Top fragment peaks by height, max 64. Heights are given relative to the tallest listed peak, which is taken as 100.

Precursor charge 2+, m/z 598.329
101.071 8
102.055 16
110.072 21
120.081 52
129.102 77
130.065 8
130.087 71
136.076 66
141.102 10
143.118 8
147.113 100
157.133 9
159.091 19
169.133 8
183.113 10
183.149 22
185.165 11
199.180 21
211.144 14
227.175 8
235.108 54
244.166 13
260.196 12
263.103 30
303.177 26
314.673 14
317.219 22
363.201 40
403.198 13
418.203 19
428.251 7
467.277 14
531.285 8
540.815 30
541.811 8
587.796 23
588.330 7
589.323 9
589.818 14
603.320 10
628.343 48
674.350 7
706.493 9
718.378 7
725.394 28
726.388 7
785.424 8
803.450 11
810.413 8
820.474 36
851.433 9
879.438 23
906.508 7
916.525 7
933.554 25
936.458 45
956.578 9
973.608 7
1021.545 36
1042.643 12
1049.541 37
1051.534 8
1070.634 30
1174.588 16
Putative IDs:
* DFLARFEGLK (0.65)
* DFIARFEGLK (0.35)
These differ only by I and L, which have the same mass.
Marked peaks for the leading candidate:
immonium E: 102.055
immonium F: 120.081
y1-H2O: 129.102
y1-NH3: 130.087
y1: 147.113
a2: 235.108
y2: 260.196
b2: 263.103
y3: 317.219
y4-H2O: 428.251
y8++: 467.277
y9++: 540.815
parent-H2O++: 589.323
parent-NH3++: 589.818
b5: 603.320
y7-NH3: 803.450
y7: 820.474
b7: 879.438
y8-NH3: 916.525
y8: 933.554
b8: 936.458
a9: 1021.545
b9: 1049.541

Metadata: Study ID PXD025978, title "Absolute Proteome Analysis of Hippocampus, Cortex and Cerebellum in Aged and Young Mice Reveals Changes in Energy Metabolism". The material is from Mus musculus. Experimental condition: strain: C57BL/10J; extract: SDS lysate, MED FASP LysC and trypsin digest. Digestion enzyme: trypsin. Instrument: Q Exactive HF; fragmentation: HCD.